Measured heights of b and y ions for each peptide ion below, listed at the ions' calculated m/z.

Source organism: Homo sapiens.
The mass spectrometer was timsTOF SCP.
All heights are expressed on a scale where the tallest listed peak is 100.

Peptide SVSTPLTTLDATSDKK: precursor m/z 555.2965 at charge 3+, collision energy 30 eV
(275.208,57) [y(2)+]
(375.187,44) [b(4)+]
(390.235,53) [y(3)+]
(540.283,82) [y(10)++]
(645.351,95) [y(12)++]
(649.352,70) [y(6)+]
(695.875,8) [y(13)++]
(739.391,90) [y(14)++]
(759.388,63) [b(15)++]
(764.378,91) [y(7)+]
(877.463,62) [y(8)+]
(900.504,100) [b(9)+]
(978.510,61) [y(9)+]
(1079.558,66) [y(10)+]

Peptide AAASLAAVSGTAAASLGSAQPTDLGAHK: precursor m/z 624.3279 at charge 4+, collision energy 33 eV
(301.151,60) [b(4)+]
(412.230,45) [y(4)+]
(414.235,15) [b(5)+]
(419.725,60) [y(8)++]
(485.272,60) [b(6)+]
(525.314,71) [y(5)+]
(556.309,7) [b(7)+]
(838.442,100) [y(8)+]
(920.463,48) [y(20)++]
(1037.537,41) [y(10)+]

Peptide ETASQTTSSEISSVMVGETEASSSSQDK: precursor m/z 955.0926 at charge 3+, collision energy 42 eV
(262.140,54) [y(2)+]
(302.135,62) [b(3)+]
(390.198,50) [y(3)+]
(477.230,13) [y(4)+]
(517.225,29) [b(5)+]
(520.231,74) [y(10)++]
(564.262,44) [y(5)+]
(584.752,58) [y(11)++]
(613.263,63) [y(12)++]
(618.273,55) [b(6)+]
(651.294,86) [y(6)+]
(719.321,42) [b(7)+]
(728.317,47) [y(14)++]
(738.326,44) [y(7)+]
(806.353,50) [b(8)+]
(809.364,100) [y(8)+]
(821.367,58) [y(16)++]
(893.385,42) [b(9)+]
(921.425,64) [y(18)++]
(938.406,12) [y(9)+]
(1022.427,56) [b(10)+]
(1029.463,56) [y(20)++]
(1039.454,42) [y(10)+]
(1123.502,44) [y(22)++]
(1168.496,34) [y(11)+]
(1225.518,58) [y(12)+]
(1324.586,20) [y(13)+]
(1408.644,28) [b(14)+]
(1455.627,23) [y(14)+]
(1638.753,25) [b(16)+]